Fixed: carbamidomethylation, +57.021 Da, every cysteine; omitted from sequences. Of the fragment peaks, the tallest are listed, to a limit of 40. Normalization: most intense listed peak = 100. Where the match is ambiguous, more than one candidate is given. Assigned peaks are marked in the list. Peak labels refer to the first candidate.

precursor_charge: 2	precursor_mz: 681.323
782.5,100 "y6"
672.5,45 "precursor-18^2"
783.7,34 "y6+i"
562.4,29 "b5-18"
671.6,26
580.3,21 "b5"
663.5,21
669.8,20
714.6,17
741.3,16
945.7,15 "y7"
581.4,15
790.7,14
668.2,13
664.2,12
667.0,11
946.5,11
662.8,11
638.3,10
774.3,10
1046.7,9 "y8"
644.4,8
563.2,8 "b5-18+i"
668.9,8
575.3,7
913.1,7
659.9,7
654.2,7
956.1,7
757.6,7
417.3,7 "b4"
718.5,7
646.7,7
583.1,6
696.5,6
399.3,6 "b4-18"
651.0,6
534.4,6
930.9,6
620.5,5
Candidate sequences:
  ADETYPYSFLR [good]
Modifications: none | Elemental formula: C63H88N14O20 | Bonds covered: 3 of 10 | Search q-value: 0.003 | Neutral mass: 1360.631 Da | Order not shown by the fragments: A1-E3, P6-R11

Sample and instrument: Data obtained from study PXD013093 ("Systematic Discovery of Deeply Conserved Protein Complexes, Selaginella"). Species sampled: Selaginella moellendorffii. Conditions of this sample: run type: fraction series; material: green tissue; extract: native protein extract, size exclusion chromatography; fraction: SEC fraction 33. Proteins were digested with trypsin. For these measurements the instrument was Orbitrap Fusion Lumos. Fragment masses are of low resolution, good to about 0.5 m/z.